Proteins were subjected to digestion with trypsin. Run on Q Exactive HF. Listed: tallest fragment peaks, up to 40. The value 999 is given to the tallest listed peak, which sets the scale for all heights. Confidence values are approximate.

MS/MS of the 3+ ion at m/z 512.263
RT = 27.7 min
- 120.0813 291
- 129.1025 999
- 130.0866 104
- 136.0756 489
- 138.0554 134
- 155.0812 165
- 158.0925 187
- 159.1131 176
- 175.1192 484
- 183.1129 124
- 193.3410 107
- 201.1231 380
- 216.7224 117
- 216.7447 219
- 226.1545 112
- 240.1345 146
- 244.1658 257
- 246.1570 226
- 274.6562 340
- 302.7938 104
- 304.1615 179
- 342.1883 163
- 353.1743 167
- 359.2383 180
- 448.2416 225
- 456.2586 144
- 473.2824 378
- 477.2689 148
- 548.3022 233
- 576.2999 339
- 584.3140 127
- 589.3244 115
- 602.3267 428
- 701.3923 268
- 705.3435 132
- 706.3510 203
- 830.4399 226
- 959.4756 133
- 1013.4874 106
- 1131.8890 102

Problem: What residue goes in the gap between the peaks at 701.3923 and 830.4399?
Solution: The distance between the peaks is 129.0476, which fits the residue mass of glutamate (E), 129.0426.

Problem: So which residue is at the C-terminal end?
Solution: That is arginine (R).

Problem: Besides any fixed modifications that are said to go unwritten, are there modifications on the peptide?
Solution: No reportable modification.

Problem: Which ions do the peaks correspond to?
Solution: 175.12 y1 | 246.16 y2 | 359.24 y3 | 473.28 y4 | 602.33 y5 | 701.39 y6 | 830.44 y7 | 959.48 y8 | 342.19 b3 | 576.30 b5 | 705.34 b6 | 353.17 b6^2 | 456.26 y4-NH3 | 584.31 y5-H2O | 158.09 a2 | 548.30 a5

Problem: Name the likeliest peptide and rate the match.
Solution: ANRPHEEVENIAR
Match probability: 99%
Alternatives: none

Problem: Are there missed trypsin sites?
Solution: None present.

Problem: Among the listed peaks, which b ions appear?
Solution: b3, b5 and b6.